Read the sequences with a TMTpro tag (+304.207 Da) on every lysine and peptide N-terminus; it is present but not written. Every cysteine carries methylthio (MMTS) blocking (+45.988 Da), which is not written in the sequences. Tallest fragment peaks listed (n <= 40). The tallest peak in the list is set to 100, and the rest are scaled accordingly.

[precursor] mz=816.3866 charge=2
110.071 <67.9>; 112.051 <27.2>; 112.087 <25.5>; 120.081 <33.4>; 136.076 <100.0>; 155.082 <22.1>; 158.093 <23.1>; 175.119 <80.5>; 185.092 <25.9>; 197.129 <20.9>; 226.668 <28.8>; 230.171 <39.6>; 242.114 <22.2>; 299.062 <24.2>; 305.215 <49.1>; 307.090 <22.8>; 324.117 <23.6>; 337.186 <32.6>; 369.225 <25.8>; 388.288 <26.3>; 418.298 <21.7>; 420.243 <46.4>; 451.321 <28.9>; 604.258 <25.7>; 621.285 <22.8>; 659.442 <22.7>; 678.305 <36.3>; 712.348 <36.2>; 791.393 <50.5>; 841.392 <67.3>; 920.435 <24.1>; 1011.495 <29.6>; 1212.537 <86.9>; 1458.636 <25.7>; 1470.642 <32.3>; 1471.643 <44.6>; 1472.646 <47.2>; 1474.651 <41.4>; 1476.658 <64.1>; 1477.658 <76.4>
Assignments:
- immonium R-NH3, 112.087
- immonium Y, 136.076
- internal GP, 155.082
- y(1)-NH3, 158.093
- y(1), 175.119
- internal PS, 185.092
- internal GPS, 242.114
- intact tag, 305.215
- y(2)-NH3, 307.090
- y(2), 324.117
- b(1), 420.243
- y(5)-NH3, 604.258
- y(5), 621.285
- y(6), 678.305
- b(3), 712.348
- y(7), 791.393
- b(4), 841.392
- y(8), 920.435
- b(6), 1011.495
- y(10), 1212.537
Matches:
* DYEEIGPSICR	near certain
PTMs: only the fixed ones | Molecular formula: C63[13C]7H111N15[15N]2O23S2 | Precursor mass error: -4.2 ppm | Explained intensity: 53% | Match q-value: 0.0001 | Protein match: Actin-related protein 3 (ACTR3, P61158) | Residues: 399-409 | Taxon: Homo sapiens | Stretches of unproven order: Y2-E3, P7-I9

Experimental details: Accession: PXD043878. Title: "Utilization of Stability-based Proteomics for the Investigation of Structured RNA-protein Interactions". The sample derives from Homo sapiens. LNCaP nuclear lysates treated with RNA ligands; SPROX, TPP or triple helix pulldown; iFASP digestion, TMT 16-plex labelling, offline C18 cleanup; LC-MS/MS on Orbitrap Exploris 480. The sample: strain: LNCaP; material: nuclear lysate. Digestion enzyme: trypsin. Instrument = Orbitrap Exploris 480; fragmentation = HCD.